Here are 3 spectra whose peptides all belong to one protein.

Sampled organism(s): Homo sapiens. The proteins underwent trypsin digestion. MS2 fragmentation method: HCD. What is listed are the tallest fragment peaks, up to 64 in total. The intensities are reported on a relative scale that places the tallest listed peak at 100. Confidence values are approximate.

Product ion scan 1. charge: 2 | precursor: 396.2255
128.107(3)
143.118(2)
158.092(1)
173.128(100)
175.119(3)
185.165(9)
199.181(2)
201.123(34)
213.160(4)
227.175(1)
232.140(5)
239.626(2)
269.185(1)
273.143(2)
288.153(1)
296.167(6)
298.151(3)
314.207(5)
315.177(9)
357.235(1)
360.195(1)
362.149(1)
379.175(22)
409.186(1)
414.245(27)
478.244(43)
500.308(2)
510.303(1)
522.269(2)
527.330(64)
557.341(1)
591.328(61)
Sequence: SLLVM[Oxidation]GR
Match confidence: 99%
Peak labels: 158.092 (y1-NH3), 173.128 (a2), 175.119 (y1), 185.165 (internal-LV-CO), 199.181 (internal-LL-CO), 201.123 (b2), 213.160 (internal-LV), 227.175 (internal-LL), 232.140 (y2), 239.626 (y4^2), 296.167 (y5^2), 314.207 (b3), 315.177 (y3-CH4SO), 360.195 (internal-LVM[Oxidation]), 362.149 (y3-NH3), 379.175 (y3), 414.245 (y4-CH4SO), 478.244 (y4), 527.330 (y5-CH4SO), 591.328 (y5)

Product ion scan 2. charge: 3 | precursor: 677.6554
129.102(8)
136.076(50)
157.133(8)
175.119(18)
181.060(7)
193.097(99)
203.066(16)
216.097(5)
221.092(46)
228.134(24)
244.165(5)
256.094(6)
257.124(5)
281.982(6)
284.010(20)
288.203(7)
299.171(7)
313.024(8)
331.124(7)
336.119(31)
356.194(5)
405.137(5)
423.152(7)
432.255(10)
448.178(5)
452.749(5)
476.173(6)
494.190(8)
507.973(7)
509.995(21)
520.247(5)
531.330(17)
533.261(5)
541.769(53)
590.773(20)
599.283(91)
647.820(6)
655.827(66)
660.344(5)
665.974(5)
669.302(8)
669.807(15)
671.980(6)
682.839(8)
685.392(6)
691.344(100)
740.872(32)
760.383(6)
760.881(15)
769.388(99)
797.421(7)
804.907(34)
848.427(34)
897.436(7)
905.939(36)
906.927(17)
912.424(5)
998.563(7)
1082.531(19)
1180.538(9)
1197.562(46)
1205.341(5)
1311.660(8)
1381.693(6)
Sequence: GYDSAGVAIDGNNHEVKER
Match confidence: 99%
Peak labels: 136.076 (immonium Y), 175.119 (y1), 193.097 (a2), 203.066 (internal-DS), 216.097 (internal-SAG), 221.092 (b2), 228.134 (internal-AGV), 299.171 (internal-AGVA), 331.124 (internal-DSAG), 336.119 (b3), 405.137 (b4-H2O), 423.152 (b4), 432.255 (y3), 476.173 (b5-H2O), 494.190 (b5), 531.330 (y4), 533.261 (y9-NH3^2), 541.769 (y9^2), 590.773 (y10-NH3^2), 599.283 (y10^2), 655.827 (y11^2), 671.980 (prec-NH3^3), 682.839 (y12-NH3^2), 691.344 (y12^2), 740.872 (y13^2), 760.383 (y14-H2O^2), 760.881 (y14-NH3^2), 769.388 (y14^2), 797.421 (y6), 804.907 (y15^2), 848.427 (y16^2), 897.436 (y17-NH3^2), 905.939 (y17^2), 1082.531 (y9), 1180.538 (y10-NH3), 1197.562 (y10), 1381.693 (y12)

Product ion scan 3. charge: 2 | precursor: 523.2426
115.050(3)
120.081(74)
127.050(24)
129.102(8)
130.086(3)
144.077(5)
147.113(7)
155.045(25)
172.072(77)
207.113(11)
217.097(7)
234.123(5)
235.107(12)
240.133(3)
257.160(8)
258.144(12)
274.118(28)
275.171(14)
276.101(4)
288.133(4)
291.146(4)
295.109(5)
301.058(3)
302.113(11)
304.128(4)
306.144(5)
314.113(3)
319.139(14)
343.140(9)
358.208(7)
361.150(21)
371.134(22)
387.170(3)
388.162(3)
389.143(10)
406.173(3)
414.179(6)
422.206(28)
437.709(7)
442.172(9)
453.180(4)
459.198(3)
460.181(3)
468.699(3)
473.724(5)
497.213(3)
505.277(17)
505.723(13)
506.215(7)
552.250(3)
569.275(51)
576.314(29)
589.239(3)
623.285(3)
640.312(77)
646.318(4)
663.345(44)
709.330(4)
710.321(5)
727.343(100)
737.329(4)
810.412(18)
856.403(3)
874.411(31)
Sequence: GNFSAFM[Oxidation]QK
Match confidence: 99%
Peak labels: 120.081 (immonium F), 129.102 (y1-H2O), 130.086 (y1-NH3), 144.077 (a2), 147.113 (y1), 155.045 (b2-NH3), 172.072 (b2), 207.113 (internal-FS-CO), 217.097 (internal-FS-H2O), 235.107 (internal-FS), 257.160 (y2-H2O), 258.144 (y2-NH3), 275.171 (y2), 276.101 (internal-M[Oxidation]Q), 288.133 (internal-FSA-H2O), 291.146 (a3), 295.109 (internal-FM[Oxidation]), 302.113 (b3-NH3), 306.144 (internal-FSA), 319.139 (b3), 358.208 (y3-CH4SO), 388.162 (b4-H2O), 389.143 (b4-NH3), 406.173 (b4), 422.206 (y3), 437.709 (y7^2), 453.180 (internal-SAFM[Oxidation]), 459.198 (b5-H2O), 460.181 (b5-NH3), 505.277 (y4-CH4SO), 552.250 (y4-NH3), 569.275 (y4), 576.314 (y5-CH4SO), 623.285 (y5-NH3), 640.312 (y5), 663.345 (y6-CH4SO), 709.330 (y6-H2O), 710.321 (y6-NH3), 727.343 (y6), 810.412 (y7-CH4SO), 856.403 (y7-H2O), 874.411 (y7)

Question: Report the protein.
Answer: Glutamine--fructose-6-phosphate aminotransferase [isomerizing] 2 (GFPT2, O94808).

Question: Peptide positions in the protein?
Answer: GYDSAGVAIDGNNHEVKER (34-52), GNFSAFMQK (320-328), SLLVMGR (540-546).

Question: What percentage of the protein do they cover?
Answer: 35 of 682 residues (5%).